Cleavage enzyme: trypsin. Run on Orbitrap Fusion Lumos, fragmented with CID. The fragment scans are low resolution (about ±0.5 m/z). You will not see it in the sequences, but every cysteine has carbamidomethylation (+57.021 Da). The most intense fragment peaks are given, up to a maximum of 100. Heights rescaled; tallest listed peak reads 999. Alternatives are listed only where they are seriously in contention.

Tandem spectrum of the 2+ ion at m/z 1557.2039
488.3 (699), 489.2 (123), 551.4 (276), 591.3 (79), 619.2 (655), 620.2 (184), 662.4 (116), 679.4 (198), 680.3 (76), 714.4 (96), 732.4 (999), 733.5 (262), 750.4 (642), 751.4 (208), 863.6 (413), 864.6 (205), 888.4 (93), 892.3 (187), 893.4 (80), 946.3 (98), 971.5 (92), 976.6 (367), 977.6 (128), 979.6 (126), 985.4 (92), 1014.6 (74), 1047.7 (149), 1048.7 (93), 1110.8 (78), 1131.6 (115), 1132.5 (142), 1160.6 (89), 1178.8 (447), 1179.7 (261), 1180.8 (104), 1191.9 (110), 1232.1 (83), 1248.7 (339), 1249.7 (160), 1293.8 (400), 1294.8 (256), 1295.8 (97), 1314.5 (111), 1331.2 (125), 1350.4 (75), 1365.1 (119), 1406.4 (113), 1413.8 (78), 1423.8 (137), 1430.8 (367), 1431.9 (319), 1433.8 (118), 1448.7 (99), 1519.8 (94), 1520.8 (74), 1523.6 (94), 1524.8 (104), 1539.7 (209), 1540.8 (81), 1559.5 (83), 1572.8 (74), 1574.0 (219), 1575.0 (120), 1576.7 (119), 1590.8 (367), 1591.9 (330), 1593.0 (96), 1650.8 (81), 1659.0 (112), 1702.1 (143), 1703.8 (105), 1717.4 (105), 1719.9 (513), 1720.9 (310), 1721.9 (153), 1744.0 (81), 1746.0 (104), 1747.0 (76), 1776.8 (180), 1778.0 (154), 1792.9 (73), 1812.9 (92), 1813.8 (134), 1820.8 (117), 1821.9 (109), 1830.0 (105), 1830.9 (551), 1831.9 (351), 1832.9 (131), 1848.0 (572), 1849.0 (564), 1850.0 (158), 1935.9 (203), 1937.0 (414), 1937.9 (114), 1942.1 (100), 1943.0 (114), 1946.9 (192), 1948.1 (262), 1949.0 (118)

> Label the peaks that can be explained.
{"551.4": "y5+", "679.4": "y6+", "750.4": "y7+", "863.6": "y8+", "976.6": "y9+", "1047.7": "y10+", "1178.8": "y11+", "1293.8": "y12+", "1430.8": "y13+", "1590.8": "y14+", "1719.9": "y15+", "1848.0": "y16+", "1946.9": "y17+", "1191.9": "y21++", "488.3": "b5+", "619.2": "b6+", "732.4": "b7+", "979.6": "b9+", "1523.6": "b14+", "1820.8": "b16+", "1935.9": "b17+", "662.4": "y6-NH3+", "1413.8": "y13-NH3+", "1572.8": "y14-H2O+", "1830.9": "y16-NH3+", "714.4": "b7-H2O+", "591.3": "a6+", "1792.9": "a16+", "489.2": "b5+ 13C", "620.2": "b6+ 13C", "680.3": "y6+ 13C", "751.4": "y7+ 13C", "864.6": "y8+ 13C", "977.6": "y9+ 13C", "1048.7": "y10+ 13C", "1179.7": "y11+ 13C", "1294.8": "y12+ 13C", "1431.9": "y13+ 13C", "1524.8": "b14+ 13C", "1591.9": "y14+ 13C", "1720.9": "y15+ 13C", "1821.9": "b16+ 13C", "1831.9": "y16-NH3+ 13C", "1849.0": "y16+ 13C", "1948.1": "y17+ 13C"}

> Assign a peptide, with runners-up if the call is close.
(-17.03)-QTGFAMLCSSTVQECHDMALIAQTATMK
ID confidence: very strong, 99%

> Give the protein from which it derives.
Pyruvate-flavodoxin oxidoreductase (L860_08700, A0A9X5R0A4), residues 135 to 162.

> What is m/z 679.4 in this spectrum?
m/z 679.4: y6+, the last 6 residues (QTATMK), charge 1+.

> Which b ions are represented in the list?
b5, b6, b7, b9, b14, b16 and b17.